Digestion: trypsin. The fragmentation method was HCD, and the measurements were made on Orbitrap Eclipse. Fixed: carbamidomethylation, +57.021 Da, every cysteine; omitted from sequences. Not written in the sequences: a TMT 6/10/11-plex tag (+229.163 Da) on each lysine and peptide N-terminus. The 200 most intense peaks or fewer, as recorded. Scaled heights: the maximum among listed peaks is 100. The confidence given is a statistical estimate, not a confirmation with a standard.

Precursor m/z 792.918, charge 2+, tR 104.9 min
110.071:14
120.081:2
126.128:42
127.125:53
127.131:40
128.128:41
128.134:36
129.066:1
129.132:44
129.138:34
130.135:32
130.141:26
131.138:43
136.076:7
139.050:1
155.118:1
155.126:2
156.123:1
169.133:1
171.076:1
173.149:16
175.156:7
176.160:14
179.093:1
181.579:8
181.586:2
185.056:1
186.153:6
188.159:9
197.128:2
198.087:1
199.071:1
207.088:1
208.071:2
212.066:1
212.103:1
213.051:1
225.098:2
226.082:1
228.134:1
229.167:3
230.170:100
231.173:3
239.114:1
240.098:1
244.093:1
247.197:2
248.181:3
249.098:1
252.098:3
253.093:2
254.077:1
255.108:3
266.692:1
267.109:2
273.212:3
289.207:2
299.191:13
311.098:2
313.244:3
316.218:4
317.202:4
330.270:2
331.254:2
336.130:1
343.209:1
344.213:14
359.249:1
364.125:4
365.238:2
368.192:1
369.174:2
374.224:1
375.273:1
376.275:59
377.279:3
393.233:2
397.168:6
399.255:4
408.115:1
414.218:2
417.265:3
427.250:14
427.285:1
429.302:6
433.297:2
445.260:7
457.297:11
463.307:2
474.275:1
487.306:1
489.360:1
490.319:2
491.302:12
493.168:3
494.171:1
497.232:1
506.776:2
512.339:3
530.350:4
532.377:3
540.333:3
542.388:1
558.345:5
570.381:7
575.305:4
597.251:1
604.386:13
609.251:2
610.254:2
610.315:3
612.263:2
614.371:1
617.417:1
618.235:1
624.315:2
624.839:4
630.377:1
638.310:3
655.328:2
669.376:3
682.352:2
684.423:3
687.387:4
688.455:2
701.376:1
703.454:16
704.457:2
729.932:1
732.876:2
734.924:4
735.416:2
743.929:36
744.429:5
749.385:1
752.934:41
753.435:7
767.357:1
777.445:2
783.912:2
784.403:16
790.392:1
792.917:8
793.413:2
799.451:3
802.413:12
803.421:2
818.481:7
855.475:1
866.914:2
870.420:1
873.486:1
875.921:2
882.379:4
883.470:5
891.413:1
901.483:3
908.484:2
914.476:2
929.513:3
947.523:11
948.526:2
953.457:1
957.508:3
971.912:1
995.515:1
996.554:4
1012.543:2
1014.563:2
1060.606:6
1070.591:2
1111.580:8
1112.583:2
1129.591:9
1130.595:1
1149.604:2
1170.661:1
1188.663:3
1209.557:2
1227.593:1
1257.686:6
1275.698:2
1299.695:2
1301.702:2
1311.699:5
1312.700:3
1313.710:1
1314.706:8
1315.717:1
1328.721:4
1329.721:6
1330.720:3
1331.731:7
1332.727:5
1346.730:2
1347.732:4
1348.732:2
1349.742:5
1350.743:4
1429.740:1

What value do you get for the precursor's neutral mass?
Neutral mass: 1583.821 Da; formula: (m/z − 1.00728) × 2.

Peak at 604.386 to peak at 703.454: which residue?
The residue mass of valine (V) is 99.068, which matches the gap of 99.068.

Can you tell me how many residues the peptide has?
The peptide is 9 residues long.

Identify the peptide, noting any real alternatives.
S[Phospho]QIEDVLDK (99%)

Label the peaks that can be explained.
126.128 = reporter; 127.125 = reporter; 127.131 = reporter; 128.128 = reporter; 128.134 = reporter; 129.132 = reporter; 129.138 = reporter; 130.135 = reporter; 130.141 = reporter; 131.138 = reporter; 230.170 = whole tag; 231.173 = whole tag M+1; 359.249 = y1-NH3; 369.174 = a1; 376.275 = y1; 377.279 = y1 M+1; 397.168 = b1; 427.250 = b2-H3PO4; 474.275 = y2-NH3; 491.302 = y2; 497.232 = a2; 540.333 = b3-H3PO4; 604.386 = y3; 610.315 = a3; 638.310 = b3; 669.376 = b4-H3PO4; 703.454 = y4; 704.457 = y4 M+1; 743.929 = precursor-H3PO4^2+; 744.429 = precursor-H3PO4^2+ M+1; 767.357 = b4; 783.912 = precursor-H2O^2+; 784.403 = precursor-NH3^2+; 792.917 = precursor^2+; 793.413 = precursor^2+ M+1; 818.481 = y5; 882.379 = b5; 883.470 = b6-H3PO4; 929.513 = y6-H2O; 947.523 = y6; 948.526 = y6 M+1; 996.554 = b7-H3PO4; 1060.606 = y7; 1111.580 = b8-H3PO4; 1112.583 = b8-H3PO4 M+1; 1170.661 = y8-H2O; 1188.663 = y8; 1209.557 = b8

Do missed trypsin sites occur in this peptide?
Zero.

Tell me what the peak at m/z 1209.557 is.
The ion observed at m/z 1209.557 is b8. It represents the first 8 residues (SQIEDVLD), charge 1+.

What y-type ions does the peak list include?
y1, y2, y3, y4, y5, y6, y7 and y8.

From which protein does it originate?
Histone chaperone domain-containing protein (PF3D7_1140200, Q8IHW3), residues 8 to 16.